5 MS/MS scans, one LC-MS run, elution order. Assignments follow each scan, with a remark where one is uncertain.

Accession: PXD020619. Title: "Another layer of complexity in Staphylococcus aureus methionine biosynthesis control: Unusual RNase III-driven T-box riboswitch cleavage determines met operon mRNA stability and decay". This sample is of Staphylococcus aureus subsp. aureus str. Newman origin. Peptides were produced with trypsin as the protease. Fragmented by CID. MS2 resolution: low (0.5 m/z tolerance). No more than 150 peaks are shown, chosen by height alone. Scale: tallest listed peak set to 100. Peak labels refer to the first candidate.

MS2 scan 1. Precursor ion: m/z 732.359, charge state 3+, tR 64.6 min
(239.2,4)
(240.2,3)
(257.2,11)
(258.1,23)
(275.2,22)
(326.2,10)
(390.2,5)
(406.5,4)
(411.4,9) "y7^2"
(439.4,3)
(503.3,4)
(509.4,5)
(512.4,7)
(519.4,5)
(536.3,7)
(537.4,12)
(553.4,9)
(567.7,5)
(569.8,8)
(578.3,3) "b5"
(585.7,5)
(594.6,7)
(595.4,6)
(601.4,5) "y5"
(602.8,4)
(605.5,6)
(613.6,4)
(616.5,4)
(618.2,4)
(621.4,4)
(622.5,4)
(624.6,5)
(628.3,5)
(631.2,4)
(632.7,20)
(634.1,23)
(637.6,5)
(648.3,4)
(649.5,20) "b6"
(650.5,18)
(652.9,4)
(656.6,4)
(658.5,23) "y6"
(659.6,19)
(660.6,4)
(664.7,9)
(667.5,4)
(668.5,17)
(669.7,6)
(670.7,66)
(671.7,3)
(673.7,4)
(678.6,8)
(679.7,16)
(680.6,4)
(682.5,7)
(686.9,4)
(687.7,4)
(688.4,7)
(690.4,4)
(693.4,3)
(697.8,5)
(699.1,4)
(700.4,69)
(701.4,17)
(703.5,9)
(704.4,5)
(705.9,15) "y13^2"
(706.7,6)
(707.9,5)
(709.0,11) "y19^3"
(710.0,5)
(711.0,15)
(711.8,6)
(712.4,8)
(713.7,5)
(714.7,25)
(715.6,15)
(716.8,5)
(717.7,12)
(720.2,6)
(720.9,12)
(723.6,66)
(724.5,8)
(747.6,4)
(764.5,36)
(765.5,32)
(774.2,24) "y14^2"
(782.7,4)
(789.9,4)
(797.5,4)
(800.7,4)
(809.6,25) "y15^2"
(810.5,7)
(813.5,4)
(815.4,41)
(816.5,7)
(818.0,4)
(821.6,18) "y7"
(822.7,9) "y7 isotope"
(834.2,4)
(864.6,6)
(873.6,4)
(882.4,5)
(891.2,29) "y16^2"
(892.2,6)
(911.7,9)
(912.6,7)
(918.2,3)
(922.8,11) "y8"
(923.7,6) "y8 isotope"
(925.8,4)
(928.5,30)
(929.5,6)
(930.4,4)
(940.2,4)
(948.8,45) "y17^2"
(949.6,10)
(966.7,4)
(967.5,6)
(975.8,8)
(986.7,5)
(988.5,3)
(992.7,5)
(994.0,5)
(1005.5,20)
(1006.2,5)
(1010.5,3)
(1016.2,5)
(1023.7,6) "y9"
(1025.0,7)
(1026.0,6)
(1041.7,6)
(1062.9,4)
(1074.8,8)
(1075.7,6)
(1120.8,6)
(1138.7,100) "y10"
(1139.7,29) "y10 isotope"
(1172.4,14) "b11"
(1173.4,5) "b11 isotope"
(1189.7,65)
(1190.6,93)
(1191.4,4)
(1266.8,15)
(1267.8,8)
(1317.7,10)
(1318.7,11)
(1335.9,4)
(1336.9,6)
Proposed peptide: ADIDYAHAEADTTYGK(cam)LGVK [70%]

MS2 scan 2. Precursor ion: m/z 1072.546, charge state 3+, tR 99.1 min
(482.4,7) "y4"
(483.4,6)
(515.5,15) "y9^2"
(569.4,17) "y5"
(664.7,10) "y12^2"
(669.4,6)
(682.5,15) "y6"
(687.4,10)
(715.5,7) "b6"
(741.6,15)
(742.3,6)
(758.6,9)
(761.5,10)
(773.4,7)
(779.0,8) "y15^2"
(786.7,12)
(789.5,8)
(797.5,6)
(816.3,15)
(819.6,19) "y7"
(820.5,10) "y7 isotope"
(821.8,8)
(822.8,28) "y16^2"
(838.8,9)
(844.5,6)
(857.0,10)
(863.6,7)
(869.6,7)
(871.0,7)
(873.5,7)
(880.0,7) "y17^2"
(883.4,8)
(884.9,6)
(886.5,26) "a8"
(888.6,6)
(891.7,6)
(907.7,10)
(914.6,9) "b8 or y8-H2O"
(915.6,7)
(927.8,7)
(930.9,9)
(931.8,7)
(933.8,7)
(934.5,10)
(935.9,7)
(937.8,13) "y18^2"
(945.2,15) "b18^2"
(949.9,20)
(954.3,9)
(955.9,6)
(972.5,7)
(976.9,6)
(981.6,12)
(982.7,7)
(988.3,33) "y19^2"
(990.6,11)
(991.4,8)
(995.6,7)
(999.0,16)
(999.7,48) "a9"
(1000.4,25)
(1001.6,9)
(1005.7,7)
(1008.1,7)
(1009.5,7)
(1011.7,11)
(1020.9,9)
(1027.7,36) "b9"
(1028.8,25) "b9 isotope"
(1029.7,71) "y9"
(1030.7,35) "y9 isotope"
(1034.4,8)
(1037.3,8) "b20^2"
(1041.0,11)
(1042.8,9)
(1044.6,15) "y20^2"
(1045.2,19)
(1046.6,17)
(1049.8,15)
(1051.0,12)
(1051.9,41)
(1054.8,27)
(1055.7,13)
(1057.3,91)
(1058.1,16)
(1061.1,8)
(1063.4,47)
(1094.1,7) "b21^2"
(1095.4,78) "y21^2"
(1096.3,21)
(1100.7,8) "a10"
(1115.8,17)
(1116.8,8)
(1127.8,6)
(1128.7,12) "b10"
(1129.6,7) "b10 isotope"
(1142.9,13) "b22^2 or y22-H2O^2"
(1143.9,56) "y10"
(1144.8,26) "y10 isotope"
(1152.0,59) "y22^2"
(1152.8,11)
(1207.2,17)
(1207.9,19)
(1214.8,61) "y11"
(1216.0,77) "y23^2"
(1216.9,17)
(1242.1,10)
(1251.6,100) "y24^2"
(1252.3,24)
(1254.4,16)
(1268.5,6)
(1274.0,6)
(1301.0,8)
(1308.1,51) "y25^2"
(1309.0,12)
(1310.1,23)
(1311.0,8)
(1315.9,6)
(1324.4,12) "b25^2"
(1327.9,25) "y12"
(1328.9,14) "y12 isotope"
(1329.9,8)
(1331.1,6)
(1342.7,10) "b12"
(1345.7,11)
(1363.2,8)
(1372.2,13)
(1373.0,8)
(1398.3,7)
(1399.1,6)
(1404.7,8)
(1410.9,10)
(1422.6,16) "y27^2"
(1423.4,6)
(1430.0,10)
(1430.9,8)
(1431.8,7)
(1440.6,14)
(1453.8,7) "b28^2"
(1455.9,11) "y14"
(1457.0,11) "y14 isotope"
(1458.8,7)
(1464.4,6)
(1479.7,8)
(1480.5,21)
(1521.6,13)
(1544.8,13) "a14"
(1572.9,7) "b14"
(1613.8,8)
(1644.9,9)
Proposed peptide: M(ox)KD(-h2o)TQLAQITLTDDSTGAIANPIHLSTAYK [55%] or M(ox)KDT(-h2o)QLAQITLTDDSTGAIANPIHLSTAYK [35%]
Positional isomers that this scan does not fully resolve.

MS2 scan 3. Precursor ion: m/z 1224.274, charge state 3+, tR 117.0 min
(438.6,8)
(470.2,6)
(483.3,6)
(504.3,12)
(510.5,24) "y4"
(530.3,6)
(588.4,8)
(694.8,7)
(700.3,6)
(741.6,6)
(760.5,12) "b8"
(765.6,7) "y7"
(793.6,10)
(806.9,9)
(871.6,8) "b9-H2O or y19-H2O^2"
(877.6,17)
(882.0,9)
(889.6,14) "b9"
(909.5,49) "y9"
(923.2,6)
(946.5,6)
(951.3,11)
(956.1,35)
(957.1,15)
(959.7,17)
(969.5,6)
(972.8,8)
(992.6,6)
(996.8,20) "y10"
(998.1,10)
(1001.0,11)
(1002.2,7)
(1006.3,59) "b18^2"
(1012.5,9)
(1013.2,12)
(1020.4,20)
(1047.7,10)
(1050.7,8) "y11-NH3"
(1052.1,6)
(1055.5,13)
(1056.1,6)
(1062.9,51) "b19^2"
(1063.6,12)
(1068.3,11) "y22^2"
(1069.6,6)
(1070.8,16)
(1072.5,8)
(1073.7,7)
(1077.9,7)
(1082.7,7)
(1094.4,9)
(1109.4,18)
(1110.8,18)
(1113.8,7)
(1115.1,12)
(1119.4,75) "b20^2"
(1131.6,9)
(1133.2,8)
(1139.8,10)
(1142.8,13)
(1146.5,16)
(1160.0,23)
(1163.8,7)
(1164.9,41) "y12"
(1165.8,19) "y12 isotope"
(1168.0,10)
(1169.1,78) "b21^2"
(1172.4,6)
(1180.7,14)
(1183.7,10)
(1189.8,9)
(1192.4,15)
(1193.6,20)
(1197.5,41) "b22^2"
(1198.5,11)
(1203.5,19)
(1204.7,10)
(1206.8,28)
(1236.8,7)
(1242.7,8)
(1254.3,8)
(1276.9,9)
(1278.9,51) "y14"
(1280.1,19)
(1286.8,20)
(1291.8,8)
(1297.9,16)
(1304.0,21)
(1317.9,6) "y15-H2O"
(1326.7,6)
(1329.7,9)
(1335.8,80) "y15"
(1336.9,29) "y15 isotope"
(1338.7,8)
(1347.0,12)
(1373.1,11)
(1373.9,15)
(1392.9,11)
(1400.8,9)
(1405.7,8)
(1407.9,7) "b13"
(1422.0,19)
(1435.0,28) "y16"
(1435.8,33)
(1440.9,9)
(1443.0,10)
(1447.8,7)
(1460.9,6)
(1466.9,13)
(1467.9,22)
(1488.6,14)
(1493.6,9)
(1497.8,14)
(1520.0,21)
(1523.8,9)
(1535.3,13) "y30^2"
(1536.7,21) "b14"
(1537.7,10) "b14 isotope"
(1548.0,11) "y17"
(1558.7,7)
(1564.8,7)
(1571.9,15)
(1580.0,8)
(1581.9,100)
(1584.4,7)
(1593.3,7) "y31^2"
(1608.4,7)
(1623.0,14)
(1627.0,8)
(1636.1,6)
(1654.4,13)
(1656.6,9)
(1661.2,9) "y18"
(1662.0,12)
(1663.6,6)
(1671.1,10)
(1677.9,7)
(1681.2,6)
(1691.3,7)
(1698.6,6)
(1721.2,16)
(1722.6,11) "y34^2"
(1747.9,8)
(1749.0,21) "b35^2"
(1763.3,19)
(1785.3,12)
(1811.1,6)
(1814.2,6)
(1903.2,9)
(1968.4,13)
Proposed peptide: (cam)-LGSTADASEFENKEPYDVLIVGGGPASGSAAIYTAR [20%] or LGSTAD(cam)ASEFENKEPYDVLIVGGGPASGSAAIYTAR [10%]
Positional isomers that this scan does not fully resolve.

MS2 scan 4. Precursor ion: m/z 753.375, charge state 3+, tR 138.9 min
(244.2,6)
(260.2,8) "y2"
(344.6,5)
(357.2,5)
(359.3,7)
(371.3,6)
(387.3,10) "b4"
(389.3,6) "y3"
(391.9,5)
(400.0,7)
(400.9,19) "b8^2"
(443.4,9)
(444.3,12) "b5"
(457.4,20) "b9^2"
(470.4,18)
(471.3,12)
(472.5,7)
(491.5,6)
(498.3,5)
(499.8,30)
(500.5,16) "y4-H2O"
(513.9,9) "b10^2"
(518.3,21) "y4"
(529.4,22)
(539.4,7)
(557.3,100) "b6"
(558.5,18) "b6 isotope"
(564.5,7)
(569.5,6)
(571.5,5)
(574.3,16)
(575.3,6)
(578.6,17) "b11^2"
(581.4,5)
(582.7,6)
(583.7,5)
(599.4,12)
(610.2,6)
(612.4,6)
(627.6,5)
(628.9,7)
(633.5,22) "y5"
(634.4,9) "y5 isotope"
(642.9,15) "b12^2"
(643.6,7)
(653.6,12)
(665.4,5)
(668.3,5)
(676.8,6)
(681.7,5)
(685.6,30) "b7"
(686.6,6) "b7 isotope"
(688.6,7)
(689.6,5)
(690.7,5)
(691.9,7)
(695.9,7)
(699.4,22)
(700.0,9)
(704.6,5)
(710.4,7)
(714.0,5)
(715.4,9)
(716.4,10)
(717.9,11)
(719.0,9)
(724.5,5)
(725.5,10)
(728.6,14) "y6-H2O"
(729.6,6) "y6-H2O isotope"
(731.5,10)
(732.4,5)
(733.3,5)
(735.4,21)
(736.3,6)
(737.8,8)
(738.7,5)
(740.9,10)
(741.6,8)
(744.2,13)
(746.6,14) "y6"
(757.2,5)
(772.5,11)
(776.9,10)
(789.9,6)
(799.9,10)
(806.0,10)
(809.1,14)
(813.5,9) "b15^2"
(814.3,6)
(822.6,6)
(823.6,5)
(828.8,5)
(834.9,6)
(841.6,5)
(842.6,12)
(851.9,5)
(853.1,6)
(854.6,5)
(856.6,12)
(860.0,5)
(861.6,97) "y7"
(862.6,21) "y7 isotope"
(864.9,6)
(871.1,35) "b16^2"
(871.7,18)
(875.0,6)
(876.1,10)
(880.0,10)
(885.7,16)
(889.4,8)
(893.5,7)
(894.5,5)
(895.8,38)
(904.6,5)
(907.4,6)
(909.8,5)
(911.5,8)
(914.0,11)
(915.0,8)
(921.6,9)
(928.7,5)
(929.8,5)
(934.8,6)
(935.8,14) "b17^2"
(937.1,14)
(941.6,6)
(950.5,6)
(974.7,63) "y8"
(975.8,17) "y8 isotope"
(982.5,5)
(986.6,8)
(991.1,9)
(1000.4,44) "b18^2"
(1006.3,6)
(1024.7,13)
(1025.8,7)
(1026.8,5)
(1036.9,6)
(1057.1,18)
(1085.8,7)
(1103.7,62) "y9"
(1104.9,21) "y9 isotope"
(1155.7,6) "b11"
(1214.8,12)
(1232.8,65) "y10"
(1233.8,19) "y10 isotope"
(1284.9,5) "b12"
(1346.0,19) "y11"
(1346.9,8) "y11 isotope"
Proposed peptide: M(ox)GAE(-h2o)GIKDLLEEIDLDEELK [65%] or M(ox)GAEGIKD(-h2o)LLEEIDLDEELK [20%]
Positional isomers that this scan does not fully resolve.

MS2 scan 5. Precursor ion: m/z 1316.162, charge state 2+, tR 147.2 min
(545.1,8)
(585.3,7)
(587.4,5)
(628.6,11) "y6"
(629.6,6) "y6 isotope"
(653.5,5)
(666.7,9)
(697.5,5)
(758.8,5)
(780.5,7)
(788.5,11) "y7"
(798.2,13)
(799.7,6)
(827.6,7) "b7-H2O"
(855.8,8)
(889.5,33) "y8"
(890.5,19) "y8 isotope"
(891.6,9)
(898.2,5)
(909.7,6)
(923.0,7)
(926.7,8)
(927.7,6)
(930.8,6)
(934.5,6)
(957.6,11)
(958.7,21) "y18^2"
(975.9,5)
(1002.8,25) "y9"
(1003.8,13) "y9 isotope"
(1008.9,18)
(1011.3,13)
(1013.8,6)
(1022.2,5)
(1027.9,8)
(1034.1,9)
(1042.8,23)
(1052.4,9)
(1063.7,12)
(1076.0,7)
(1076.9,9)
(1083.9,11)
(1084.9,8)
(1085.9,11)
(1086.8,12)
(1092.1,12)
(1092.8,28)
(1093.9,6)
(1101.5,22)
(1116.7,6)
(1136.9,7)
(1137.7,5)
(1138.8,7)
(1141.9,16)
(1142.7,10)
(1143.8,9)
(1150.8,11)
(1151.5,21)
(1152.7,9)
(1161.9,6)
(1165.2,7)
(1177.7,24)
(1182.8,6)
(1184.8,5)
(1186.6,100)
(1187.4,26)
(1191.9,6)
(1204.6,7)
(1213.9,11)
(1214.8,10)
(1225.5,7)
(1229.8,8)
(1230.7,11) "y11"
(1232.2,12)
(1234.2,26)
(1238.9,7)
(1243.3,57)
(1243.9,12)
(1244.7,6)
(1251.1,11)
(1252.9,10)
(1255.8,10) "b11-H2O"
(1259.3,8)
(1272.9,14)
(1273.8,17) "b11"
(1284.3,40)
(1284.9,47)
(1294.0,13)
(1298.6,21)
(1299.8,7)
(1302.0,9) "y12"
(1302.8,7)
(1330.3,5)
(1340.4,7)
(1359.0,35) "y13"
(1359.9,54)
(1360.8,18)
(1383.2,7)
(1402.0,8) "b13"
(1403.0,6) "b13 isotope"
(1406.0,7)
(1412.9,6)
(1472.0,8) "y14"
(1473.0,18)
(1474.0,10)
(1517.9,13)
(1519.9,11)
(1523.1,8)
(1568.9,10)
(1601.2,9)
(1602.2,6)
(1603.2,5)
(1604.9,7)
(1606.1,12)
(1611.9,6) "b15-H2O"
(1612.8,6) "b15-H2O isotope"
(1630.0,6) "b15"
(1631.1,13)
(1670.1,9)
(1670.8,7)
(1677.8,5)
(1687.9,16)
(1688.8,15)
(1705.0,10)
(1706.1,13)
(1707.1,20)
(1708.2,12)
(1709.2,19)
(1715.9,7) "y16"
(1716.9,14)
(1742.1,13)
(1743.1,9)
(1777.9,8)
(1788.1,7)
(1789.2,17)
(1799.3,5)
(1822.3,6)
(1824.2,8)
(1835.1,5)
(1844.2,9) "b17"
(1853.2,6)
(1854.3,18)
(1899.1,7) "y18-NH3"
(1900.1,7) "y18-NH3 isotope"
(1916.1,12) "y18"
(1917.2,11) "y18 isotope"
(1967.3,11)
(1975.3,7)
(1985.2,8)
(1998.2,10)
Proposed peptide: ELFNVIQ(deam)ADEIGADIITC(cam)PADVVK [25%]